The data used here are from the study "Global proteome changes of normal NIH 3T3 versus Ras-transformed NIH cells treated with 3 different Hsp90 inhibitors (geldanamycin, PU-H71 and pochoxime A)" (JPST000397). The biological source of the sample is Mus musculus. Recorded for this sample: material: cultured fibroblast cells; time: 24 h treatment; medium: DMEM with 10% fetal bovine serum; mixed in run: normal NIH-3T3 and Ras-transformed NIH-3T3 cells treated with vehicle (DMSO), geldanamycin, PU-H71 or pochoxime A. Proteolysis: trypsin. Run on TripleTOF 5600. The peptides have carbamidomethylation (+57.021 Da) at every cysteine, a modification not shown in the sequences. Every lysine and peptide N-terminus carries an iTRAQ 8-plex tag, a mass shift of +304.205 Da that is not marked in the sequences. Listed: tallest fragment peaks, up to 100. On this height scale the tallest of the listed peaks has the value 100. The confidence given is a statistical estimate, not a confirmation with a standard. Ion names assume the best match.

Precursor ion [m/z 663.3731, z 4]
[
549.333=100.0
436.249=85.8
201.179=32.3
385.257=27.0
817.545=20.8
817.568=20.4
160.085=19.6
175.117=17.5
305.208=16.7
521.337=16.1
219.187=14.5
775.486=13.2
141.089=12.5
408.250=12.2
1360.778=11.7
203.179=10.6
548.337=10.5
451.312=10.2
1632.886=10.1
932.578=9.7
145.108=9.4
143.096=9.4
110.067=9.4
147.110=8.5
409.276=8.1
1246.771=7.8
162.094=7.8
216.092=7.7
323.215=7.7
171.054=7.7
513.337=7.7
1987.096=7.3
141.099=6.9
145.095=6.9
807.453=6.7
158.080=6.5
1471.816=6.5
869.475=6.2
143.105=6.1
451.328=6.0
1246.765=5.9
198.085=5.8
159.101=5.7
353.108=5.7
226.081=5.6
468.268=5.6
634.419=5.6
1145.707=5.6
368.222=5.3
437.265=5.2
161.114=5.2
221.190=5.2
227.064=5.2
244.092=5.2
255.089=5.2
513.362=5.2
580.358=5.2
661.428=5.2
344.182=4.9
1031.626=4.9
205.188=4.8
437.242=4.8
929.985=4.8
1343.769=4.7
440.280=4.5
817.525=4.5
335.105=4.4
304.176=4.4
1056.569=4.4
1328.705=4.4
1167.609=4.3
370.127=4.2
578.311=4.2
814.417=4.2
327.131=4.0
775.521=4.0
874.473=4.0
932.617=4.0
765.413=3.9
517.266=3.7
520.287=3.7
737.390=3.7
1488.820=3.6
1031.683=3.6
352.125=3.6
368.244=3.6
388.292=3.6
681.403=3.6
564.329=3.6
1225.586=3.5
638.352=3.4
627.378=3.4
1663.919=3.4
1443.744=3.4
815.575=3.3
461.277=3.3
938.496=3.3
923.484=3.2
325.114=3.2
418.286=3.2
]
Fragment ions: 175.117 [y1+]; 385.257 [y3+]; 817.545 [y4+]; 409.276 [y4++]; 932.578 [y5+]; 1031.626 [y6+]; 1145.707 [y7+]; 1246.765 [y8+]; 1360.778 [y9+]; 1488.820 [y10+]; 1632.886 [y12+]; 874.473 [y13++]; 938.496 [y14++]; 436.249 [b1+]; 549.333 [b2+]; 775.486 [b4+]; 368.222 [y3-NH3+]; 1343.769 [y9-NH3+]; 1471.816 [y10-NH3+]; 929.985 [y14-NH3++]; 408.250 [a1+]; 521.337 [a2+]; 634.419 [a3+]
Candidate peptides:
  MILIQDGSQNTNVDKPLR (almost certain, 99%)
Modified residues: only the fixed ones
Elemental formula: C100[13C]14H196N32[15N]2O35S
Share of listed intensity explained: 44%
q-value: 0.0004
Source protein: Far upstream element-binding protein 2 (Khsrp, Q3U0V1)
Protein positions: 268-285
Organism: Mus musculus
Observed mass: 2649.463 Da
Order not fixed by the main ion series: G7-S8, P16-L17